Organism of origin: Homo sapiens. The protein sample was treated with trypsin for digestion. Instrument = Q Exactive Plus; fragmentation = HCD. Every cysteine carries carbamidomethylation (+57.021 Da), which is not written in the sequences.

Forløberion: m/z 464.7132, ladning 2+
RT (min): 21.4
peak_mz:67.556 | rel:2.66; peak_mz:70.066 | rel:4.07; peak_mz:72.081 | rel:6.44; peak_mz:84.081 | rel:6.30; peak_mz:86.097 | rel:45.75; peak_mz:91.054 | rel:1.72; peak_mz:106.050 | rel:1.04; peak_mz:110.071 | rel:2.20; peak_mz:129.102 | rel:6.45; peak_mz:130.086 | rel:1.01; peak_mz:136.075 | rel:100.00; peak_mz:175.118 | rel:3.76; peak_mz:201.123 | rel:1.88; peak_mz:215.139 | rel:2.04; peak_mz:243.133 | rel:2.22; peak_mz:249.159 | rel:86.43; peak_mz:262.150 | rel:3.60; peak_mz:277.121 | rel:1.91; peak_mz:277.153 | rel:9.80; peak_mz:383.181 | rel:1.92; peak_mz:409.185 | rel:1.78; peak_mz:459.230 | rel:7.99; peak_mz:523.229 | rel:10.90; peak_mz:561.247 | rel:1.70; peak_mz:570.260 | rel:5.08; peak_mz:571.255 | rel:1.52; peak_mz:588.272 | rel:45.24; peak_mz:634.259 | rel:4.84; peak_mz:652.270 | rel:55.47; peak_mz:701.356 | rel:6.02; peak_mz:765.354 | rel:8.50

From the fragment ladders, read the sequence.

Charge 2+ and m/z 464.7132 put the neutral mass of the precursor at 927.412 Da.

The y-ion series, read from the C-terminus, with a start of 19.018 (water plus a proton):
y1 175.118: +156.100 = R
y2 262.150: +87.032 = S
y3 409.185: +147.035 = M(+15.99)
y4 523.229: +114.044 = N
y5 652.270: +129.041 = E
y6 765.354: +113.084 = L/I
Delta mass, final y ion to intact peptide (MH+): 163.07 = Y

Match = YIENM(+15.99)SR, mass (calc.) = 927.412 Da. Caveat: nothing in these steps tells L from I.

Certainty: secure, 99%
Fragment matches: 175.12 (y1) | 262.15 (y2) | 409.19 (y3) | 523.23 (y4) | 652.27 (y5) | 765.35 (y6) | 383.18 (y6²⁺) | 277.15 (b2) | 459.23 (y4-CH4SO) | 588.27 (y5-CH4SO) | 634.26 (y5-H2O) | 701.36 (y6-CH4SO) | 249.16 (a2) | 215.14 (IE-CO internal) | 243.13 (IE internal) | 86.10 (immonium L/I) | 136.08 (immonium Y)